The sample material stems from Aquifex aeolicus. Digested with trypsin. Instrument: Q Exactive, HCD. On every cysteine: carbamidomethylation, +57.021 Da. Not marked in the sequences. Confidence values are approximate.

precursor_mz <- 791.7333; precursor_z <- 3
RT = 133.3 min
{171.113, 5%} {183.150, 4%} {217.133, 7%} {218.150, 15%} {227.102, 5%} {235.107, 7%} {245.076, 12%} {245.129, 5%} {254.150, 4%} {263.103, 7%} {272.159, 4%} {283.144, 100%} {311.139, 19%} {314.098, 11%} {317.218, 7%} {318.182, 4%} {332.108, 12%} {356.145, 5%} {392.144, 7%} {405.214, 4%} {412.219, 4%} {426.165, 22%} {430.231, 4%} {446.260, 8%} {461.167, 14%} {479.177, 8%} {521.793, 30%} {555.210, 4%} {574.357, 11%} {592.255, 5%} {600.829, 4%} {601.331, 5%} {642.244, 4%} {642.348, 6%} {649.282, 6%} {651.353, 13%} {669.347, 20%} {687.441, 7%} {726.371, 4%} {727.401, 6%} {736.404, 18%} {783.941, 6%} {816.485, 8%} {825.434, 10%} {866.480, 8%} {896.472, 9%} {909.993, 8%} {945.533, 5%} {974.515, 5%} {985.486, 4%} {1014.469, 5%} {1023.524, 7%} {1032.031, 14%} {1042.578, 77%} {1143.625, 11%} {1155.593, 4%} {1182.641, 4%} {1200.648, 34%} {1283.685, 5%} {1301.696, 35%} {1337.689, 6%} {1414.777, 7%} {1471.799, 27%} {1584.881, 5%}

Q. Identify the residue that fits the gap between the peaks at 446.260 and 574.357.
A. The spacing comes out at 128.097. That corresponds to lysine (K), residue mass 128.095.

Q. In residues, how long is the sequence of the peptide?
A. Residue count: 21.

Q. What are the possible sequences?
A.
1. YFDESFLGLTGTPEEIKEVAK, probability 0.99

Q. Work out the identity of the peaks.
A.
mz,ion
171.113,internal LG
218.150,y2
227.102,internal PE
235.107,internal SF
245.076,internal DE
254.150,internal GLT-H2O
263.103,internal FD
272.159,internal GLT
283.144,a2
311.139,b2
314.098,internal DES-H2O
317.218,y3
318.182,internal FLG
332.108,internal DES
356.145,internal PEE
392.144,internal FDE
405.214,internal SFLG
426.165,b3
446.260,y4
479.177,internal FDES
521.793,y9^2
555.210,b4
574.357,y5
600.829,y11^2
601.331,y11^2 isotope
642.244,b5
642.348,y12-H2O^2
651.353,y12^2
687.441,y6
726.371,internal PEEIKE
727.401,y14-H2O^2
736.404,y14^2
783.941,y15-H2O^2
816.485,y7
866.480,y16^2
909.993,y17^2
945.533,y8
974.515,y18^2
1023.524,y19-NH3^2
1032.031,y19^2
1042.578,y9
1143.625,y10
1182.641,y11-H2O
1200.648,y11
1283.685,y12-H2O
1301.696,y12
1414.777,y13
1471.799,y14
1584.881,y15

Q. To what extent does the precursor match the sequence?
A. Calc. m/z 791.7335, error -0.3 ppm.

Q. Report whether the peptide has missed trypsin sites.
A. The number of missed sites is 1: after K17.

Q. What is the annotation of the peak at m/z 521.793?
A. The peak at m/z 521.793 is the ion y9^2, which here means the last 9 residues (PEEIKEVAK), charge 2+.

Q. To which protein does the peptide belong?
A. Thioredoxin domain-containing protein (aq_988, O67113), residues 120 to 140.